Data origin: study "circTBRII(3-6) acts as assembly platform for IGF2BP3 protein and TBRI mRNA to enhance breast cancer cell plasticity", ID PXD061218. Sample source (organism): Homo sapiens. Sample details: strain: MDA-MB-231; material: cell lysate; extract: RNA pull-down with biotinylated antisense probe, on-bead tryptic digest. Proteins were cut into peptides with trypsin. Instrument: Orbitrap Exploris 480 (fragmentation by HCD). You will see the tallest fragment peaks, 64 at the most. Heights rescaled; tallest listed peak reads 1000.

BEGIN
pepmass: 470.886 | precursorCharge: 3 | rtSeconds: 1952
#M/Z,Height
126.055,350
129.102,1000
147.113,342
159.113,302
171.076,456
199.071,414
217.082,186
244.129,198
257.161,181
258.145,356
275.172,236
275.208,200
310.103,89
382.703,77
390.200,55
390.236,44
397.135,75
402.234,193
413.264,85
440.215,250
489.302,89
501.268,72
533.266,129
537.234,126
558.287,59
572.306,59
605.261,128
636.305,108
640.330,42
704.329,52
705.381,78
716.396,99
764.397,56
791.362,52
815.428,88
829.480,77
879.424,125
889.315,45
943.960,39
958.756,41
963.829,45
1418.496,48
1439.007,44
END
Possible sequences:
1. ESESVDKVM(+15.99)DQK, probability 99%
Modified residues: oxidation on M9
Protein: Heterogeneous nuclear ribonucleoprotein D0 (HNRNPD, Q14103)
Protein positions: 147-158
Species: Homo sapiens
Neutral mass: 1409.636 Da
Peak annotations:
y(1)-H2O	129.102
y(1)	147.113
b(2)-H2O	199.071
b(2)	217.082
y(2)-H2O	257.161
y(2)-NH3	258.145
y(2)	275.172
y(6)^2+	382.703
y(3)	390.200
y(7)^2+	440.215
y(9)-CH4SO^2+	501.268
y(9)^2+	533.266
y(4)	537.234
y(5)-CH4SO	572.306
y(5)	636.305
y(6)	764.397
y(7)-CH4SO	815.428
y(7)	879.424